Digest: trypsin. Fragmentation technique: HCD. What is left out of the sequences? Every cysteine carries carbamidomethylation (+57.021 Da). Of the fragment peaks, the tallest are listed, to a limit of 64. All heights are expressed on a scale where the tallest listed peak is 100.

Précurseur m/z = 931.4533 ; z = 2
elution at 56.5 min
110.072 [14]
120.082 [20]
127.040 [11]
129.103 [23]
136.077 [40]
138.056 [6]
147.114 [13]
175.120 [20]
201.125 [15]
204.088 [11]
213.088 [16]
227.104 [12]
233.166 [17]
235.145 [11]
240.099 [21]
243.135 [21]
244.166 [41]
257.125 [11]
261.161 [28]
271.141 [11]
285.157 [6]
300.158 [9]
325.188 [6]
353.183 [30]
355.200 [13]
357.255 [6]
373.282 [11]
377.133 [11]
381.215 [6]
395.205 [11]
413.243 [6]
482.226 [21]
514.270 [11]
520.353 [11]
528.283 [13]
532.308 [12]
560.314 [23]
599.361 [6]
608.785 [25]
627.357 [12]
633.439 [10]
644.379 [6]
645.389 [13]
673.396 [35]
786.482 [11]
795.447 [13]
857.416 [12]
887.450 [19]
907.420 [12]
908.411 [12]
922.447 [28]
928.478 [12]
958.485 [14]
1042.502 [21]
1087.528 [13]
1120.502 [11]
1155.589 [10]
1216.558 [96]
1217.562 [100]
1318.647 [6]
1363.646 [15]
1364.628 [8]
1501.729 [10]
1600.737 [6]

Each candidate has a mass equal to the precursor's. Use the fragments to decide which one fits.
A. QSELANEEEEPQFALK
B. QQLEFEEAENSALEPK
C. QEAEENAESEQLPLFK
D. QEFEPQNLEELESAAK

The answer is B. b and y ions matched: 1 for A, 9 for B, 1 for C and 1 for D.

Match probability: 0.99
Peaks accounted for:
147.114: y1
244.166: y2
887.450: y8
958.485: y9
1087.528: y10
1216.558: y11
608.785: y11 2+
1363.646: y12
257.125: b2
129.103: y1-H2O
355.200: y3-H2O
240.099: b2-NH3
353.183: b3-NH3
482.226: b4-NH3
1600.737: b14-H2O
922.447: precursor-H2O 2+
120.082: imm(F)
1217.562: y11 isotope